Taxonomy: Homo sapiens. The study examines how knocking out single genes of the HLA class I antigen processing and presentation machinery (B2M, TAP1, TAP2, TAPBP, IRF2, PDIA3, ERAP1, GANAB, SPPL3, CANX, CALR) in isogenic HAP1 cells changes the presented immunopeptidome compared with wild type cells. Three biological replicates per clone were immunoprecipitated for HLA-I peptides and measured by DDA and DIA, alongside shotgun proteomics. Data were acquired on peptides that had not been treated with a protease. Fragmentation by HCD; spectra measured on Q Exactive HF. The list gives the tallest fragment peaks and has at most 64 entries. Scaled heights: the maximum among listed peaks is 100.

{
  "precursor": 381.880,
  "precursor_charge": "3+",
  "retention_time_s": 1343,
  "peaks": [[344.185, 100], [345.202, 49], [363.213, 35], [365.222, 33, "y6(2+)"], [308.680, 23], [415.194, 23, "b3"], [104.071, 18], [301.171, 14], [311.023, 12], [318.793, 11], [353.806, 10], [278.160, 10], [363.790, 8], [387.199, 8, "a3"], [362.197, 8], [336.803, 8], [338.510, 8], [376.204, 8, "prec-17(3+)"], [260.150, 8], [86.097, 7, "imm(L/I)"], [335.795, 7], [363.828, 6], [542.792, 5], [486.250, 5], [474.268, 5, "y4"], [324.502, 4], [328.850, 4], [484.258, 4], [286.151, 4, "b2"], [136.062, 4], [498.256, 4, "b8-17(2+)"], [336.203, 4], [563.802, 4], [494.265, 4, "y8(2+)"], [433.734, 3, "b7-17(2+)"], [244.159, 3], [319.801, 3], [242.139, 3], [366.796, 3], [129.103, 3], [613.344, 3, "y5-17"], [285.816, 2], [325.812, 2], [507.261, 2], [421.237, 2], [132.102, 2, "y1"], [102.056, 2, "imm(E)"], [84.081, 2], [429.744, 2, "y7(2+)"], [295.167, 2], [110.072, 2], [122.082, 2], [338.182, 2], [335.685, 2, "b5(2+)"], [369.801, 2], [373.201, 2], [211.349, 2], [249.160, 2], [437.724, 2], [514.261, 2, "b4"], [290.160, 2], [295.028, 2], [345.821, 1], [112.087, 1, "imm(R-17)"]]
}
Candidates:
- REEVRGREL (confidence 0.99)
Mods: none
Intensity explained: 21%
Protein's organism: Homo sapiens
Neutral mass: 1142.618 Da